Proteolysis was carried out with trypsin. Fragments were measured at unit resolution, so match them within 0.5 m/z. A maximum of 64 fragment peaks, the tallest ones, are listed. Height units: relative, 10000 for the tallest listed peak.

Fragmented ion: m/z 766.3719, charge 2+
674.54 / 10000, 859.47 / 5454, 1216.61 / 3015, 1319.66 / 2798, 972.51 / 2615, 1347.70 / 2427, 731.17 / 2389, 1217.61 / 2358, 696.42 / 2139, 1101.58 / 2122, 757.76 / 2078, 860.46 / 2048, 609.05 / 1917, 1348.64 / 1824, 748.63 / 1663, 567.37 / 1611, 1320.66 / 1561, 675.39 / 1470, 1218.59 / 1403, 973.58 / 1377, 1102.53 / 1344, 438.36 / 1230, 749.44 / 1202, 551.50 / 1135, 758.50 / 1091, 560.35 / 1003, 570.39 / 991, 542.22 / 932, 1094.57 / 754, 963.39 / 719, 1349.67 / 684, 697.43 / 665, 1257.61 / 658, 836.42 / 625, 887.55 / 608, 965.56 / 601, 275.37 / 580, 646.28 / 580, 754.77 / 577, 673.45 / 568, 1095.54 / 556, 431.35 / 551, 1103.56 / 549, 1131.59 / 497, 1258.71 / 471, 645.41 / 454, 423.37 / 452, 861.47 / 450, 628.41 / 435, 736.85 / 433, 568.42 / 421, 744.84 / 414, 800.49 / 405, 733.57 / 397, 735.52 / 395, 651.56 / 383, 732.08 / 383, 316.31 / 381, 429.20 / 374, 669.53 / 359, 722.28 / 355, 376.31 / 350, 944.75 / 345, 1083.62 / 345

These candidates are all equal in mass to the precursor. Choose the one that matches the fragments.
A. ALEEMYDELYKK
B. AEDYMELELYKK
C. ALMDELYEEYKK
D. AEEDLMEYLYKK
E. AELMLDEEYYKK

Pick C, ALMDELYEEYKK. b and y ions matched: 10 for A, 9 for B, 21 for C, 6 for D and 8 for E.

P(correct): 0.99
Identified fragments: {"275.37": "y2", "316.31": "b3", "431.35": "b4", "438.36": "y3", "542.22": "b5-H2O", "551.50": "y8++", "560.35": "b5", "567.37": "y4", "568.42": "y4 isotope", "609.05": "y9++", "645.41": "a6", "673.45": "b6", "674.54": "y10++", "696.42": "y5", "697.43": "y5 isotope", "731.17": "y11++", "836.42": "b7", "859.47": "y6", "860.46": "y6 isotope", "965.56": "b8", "972.51": "y7", "973.58": "y7 isotope", "1083.62": "y8-H2O", "1094.57": "b9", "1095.54": "b9 isotope", "1101.58": "y8", "1102.53": "y8 isotope", "1216.61": "y9", "1217.61": "y9 isotope", "1257.61": "b10", "1258.71": "b10 isotope", "1347.70": "y10", "1348.64": "y10 isotope"}